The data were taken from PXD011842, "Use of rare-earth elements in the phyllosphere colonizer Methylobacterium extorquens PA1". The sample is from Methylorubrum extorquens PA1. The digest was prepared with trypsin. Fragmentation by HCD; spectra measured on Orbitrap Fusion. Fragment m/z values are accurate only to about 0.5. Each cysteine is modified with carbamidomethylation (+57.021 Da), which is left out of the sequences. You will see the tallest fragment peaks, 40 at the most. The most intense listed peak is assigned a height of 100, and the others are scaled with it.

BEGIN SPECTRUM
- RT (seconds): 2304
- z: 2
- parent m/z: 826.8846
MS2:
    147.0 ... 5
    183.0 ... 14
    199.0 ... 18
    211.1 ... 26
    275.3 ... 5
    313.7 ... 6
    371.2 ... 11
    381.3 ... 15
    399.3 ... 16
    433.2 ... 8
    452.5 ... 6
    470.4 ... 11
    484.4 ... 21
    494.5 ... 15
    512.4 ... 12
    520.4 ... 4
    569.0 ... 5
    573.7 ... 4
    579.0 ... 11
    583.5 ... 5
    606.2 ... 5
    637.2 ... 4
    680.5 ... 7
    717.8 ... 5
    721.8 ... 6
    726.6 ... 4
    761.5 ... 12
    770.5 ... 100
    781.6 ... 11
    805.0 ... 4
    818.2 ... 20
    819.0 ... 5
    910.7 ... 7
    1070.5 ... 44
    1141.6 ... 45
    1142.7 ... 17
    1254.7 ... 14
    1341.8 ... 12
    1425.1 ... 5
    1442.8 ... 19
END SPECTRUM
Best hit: IPTSIACETCSGTGAK
Match confidence: 99%
Modifications: only the fixed ones; Chemical formula: C66H113N19O26S2; Bond coverage: 12 of 15; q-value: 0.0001; Species: Methylorubrum extorquens; Precursor neutral mass: 1651.755 Da; Order not shown by the fragments: G12-T13, G14-K16
Fragment ions: y3 at 275.3, y5 at 433.2, y6 at 520.4, y7 at 680.5, y8 at 781.6, y9 at 910.7, y10 at 1070.5, y11 at 1141.6, y12 at 1254.7, y13 at 1341.8, y14 at 1442.8, y14++ at 721.8, y15++ at 770.5, b2 at 211.1, b4 at 399.3, b5 at 512.4, b6 at 583.5, y15-H2O++ at 761.5, b4-H2O at 381.3, b5-H2O at 494.5, a2 at 183.0, a4 at 371.2, a5 at 484.4, p-H2O++ at 818.2, y11 isotope at 1142.7